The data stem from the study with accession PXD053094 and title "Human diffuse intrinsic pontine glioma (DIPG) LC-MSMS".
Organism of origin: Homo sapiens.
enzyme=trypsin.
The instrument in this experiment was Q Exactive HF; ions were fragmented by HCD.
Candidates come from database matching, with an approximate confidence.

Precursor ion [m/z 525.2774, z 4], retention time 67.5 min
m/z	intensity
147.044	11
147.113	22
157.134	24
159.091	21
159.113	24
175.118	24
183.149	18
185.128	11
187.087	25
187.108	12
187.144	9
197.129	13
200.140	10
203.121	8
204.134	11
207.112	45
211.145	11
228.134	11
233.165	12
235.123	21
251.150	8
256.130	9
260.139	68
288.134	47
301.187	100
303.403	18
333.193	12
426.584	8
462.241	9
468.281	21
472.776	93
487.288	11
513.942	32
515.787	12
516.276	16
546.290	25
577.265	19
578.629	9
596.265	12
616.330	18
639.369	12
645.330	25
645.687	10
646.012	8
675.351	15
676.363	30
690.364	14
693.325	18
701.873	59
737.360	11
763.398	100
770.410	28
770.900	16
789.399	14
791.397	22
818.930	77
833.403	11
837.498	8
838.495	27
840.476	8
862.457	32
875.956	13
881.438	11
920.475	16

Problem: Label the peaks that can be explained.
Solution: 175.118 -> y1+ +R, 472.776 -> y7++, 645.330 -> y10++ +TED, 701.873 -> y11++ +L, 770.410 -> y12++ +H, 513.942 -> y12+++, 818.930 -> y13++ +P, 546.290 -> y13+++, 875.956 -> y14++ +N, 645.687 -> y16+++ +AI, 462.241 -> b4+, 833.403 -> b14-NH3++, 207.112 -> a2+, 693.325 -> PHLTED internal

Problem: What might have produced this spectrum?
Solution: YAINPHLTEDQRFPQLR
Confidence: 99%

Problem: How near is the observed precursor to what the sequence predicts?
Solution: From the calculated m/z, 525.2762, an error of +2.3 ppm follows.

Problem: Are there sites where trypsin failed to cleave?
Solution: 1, namely after R12.